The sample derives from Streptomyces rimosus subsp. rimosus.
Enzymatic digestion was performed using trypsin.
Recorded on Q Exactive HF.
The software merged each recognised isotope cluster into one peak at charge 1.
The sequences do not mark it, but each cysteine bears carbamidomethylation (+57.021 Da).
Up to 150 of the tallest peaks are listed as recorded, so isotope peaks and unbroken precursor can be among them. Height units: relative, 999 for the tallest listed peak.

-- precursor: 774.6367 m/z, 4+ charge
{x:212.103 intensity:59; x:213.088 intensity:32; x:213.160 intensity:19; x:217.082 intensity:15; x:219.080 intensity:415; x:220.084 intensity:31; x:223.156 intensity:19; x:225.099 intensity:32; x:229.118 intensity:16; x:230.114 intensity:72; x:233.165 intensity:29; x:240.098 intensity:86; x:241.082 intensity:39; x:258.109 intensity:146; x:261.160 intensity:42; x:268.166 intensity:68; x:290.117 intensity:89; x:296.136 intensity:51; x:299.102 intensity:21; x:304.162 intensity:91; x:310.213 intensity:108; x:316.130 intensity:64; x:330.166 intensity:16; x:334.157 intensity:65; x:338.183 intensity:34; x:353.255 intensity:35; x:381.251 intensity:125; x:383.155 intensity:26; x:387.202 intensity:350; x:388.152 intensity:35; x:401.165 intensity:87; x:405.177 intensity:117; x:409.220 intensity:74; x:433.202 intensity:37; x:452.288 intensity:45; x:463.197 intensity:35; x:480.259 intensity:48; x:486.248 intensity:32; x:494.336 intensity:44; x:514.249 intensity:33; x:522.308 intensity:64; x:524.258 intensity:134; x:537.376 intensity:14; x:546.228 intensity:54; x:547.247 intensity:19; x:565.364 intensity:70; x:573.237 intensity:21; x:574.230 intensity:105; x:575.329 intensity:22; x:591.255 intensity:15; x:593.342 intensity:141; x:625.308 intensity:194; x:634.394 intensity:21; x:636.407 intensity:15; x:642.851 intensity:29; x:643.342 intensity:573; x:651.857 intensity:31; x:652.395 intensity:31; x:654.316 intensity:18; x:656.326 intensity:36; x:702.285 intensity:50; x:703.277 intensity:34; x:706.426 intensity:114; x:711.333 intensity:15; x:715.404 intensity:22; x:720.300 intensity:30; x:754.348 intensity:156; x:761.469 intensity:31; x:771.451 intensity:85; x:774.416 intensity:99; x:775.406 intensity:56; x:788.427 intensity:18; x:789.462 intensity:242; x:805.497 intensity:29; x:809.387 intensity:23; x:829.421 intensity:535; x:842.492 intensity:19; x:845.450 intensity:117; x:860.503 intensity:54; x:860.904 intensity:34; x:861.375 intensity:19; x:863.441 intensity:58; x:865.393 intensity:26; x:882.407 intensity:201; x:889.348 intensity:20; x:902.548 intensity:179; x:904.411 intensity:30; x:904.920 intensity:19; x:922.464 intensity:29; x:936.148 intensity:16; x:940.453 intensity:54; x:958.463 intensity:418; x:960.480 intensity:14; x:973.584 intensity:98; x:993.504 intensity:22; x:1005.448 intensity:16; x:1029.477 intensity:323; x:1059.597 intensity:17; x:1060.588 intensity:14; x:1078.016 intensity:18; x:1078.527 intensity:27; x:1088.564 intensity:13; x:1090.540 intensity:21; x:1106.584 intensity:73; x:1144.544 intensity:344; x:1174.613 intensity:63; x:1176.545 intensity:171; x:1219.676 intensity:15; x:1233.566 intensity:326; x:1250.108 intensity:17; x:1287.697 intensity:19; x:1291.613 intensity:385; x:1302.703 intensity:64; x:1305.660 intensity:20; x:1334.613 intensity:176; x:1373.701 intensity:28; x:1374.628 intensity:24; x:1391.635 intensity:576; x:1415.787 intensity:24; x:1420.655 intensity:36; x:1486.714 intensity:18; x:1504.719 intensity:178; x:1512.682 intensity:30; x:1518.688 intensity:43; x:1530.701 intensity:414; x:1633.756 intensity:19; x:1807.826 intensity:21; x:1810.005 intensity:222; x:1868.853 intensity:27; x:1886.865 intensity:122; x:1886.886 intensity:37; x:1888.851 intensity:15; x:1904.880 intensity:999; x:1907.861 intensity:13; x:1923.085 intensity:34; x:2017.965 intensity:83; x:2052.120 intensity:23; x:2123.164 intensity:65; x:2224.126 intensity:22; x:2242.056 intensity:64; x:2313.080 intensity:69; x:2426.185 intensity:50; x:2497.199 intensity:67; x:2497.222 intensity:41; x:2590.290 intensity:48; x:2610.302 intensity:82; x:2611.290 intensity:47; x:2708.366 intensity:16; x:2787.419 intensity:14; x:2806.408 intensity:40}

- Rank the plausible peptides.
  {"SMAPVLALASHIPSSEIGTGFFQETHPDR": "confident"}

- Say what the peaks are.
  * 387.202 = y3
* 524.258 = y4
* 625.308 = y5
* 754.348 = y6
* 882.407 = y7
* 1029.477 = y8
* 1176.545 = y9
* 1233.566 = y10
* 1334.613 = y11
* 1391.635 = y12
* 1504.719 = y13
* 1633.756 = y14
* 860.904 = y15^2
* 1807.826 = y16
* 904.411 = y16^2
* 1904.880 = y17
* 2017.965 = y18
* 1078.016 = y19^2
* 2242.056 = y20
* 2313.080 = y21
* 2426.185 = y22
* 2497.222 = y23
* 2610.302 = y24
* 1305.660 = y24^2
* 219.080 = b2
* 290.117 = b3
* 2806.408 = b27
* 1486.714 = y13-18
* 1886.865 = y17-18
* 213.088 = int(PD)
* 213.160 = int(VL)
* 217.082 = int(SE)
* 225.099 = int(SH)
* 230.114 = int(QE-28)
* 240.098 = int(QE-18)
* 258.109 = int(QE)
* 268.166 = int(APV)
* 296.136 = int(ASH)
* 310.213 = int(PVL)
* 330.166 = int(SEI)
* 338.183 = int(SHI)
* 381.251 = int(APVL)
* 401.165 = int(PSSE)
* 405.177 = int(FQE)
* 409.220 = int(LASH)
* 494.336 = int(PVLAL)
* 514.249 = int(PSSEI)
* 220.084 = b2 M+1
* 904.920 = y16^2 M+1
* 2611.290 = y24 M+1

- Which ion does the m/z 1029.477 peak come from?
  That's y8 at m/z 1029.477, in other words the last 8 residues (FQETHPDR), charge 1+.

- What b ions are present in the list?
  b2, b3 and b27.